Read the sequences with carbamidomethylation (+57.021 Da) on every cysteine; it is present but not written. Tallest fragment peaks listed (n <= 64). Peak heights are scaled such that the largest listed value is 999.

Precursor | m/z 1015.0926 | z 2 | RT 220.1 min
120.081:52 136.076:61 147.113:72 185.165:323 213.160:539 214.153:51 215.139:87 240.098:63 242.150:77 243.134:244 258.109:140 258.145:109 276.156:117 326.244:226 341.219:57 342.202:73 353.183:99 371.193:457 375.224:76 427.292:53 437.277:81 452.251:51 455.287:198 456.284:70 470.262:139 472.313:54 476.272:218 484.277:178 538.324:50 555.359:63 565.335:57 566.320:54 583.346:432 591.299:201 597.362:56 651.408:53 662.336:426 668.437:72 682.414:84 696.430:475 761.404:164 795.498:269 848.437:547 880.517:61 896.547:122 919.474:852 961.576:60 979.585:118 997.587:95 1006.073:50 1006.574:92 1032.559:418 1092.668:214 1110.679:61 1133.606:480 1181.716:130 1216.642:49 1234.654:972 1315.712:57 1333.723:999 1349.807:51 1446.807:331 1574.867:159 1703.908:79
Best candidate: LVLEQIVTTIASVADTVEK
Reliability: confident
Competing matches: none in contention
Calculated monoisotopic mass: 2028.1354 Da
Error: +17.3 ppm
Intensity explained: 94%
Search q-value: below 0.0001
Source protein: TOG domain-containing protein (A0A8R2M1S6)
Location: 506-524
Species: Bombyx mori
Order taken from the database: L1-V2
Ion assignments:
y1: 147.113
a2: 185.165
b2: 213.160
internal QI-CO: 214.153
internal TI: 215.139
internal EQ-H2O: 240.098
internal QI: 242.150
internal LE: 243.134
internal EQ: 258.109
y2-H2O: 258.145
y2: 276.156
b3: 326.244
internal QIV: 341.219
internal VLE: 342.202
internal LEQ-H2O: 353.183
internal LEQ: 371.193
y3: 375.224
a4: 427.292
b4-H2O: 437.277
b4: 455.287
internal VLEQ: 470.262
y4: 476.272
internal LEQI: 484.277
b5-H2O: 565.335
b5-NH3: 566.320
b5: 583.346
y5: 591.299
y6: 662.336
a6: 668.437
b6: 696.430
y7: 761.404
b7: 795.498
y8: 848.437
b8: 896.547
y9: 919.474
b9-H2O: 979.585
b9: 997.587
p-H2O²⁺: 1006.073
p-H2O²⁺ M+1: 1006.574
y10: 1032.559
b10-H2O: 1092.668
b10: 1110.679
y11: 1133.606
b11: 1181.716
y12-H2O: 1216.642
y12: 1234.654
y13-H2O: 1315.712
y13: 1333.723
b13-H2O: 1349.807
y14: 1446.807
y15: 1574.867
y16: 1703.908

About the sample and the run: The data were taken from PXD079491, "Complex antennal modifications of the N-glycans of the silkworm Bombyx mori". Taxonomy: Bombyx mori. Silkworm proteins, HILIC-enriched and trypsin-digested in solution (or gel bands in-gel digested), run on an Ultimate 3000 nano-HPLC with PepMap precolumn and a Q Exactive HF by LC-MS/MS. Recorded for this sample: extract: HILIC glycopeptide enrichment, trypsin in-solution digest. Enzymatic digestion was performed using trypsin. The instrument was Q Exactive HF, and the fragmentation method was HCD.